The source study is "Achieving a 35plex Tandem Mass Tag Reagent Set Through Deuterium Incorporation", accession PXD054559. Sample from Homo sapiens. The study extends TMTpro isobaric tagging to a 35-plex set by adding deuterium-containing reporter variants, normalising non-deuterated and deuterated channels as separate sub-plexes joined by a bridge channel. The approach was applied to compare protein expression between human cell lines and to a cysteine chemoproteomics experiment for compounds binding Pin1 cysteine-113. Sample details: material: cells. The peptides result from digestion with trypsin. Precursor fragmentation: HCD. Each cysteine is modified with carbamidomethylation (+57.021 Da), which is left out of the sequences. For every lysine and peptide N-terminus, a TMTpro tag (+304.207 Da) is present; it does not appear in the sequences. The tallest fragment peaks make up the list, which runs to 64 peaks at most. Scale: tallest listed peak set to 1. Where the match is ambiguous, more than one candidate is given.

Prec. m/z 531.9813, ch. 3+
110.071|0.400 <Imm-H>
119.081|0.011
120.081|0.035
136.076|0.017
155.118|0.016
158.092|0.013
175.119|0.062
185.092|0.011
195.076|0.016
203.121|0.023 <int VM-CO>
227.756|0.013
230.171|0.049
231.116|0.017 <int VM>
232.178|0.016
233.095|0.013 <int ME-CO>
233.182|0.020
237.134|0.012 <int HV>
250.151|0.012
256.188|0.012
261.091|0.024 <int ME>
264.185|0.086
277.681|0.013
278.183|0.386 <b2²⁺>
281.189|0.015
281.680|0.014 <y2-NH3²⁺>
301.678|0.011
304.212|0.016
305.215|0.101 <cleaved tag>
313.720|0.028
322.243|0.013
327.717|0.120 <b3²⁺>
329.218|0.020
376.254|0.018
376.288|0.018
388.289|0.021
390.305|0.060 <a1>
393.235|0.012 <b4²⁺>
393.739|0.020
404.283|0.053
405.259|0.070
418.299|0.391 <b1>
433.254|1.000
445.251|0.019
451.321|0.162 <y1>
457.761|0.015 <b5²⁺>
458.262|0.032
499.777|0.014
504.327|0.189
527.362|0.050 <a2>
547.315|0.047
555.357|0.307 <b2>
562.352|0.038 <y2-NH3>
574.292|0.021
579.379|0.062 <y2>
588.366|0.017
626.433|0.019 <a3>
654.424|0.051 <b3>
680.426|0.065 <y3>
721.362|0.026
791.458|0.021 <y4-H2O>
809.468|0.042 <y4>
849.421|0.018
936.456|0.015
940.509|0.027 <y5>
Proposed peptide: LHVMETQK 99%
Modified residues: only the fixed ones
Elemental formula: C58[13C]14H122N14[15N]4O19S
Precursor error: +1.0 ppm
Share of listed intensity explained: 54%
Backbone bonds with an ion: 7 of 7
From protein: Dixin (DIXDC1, Q155Q3)
Order taken from the database: none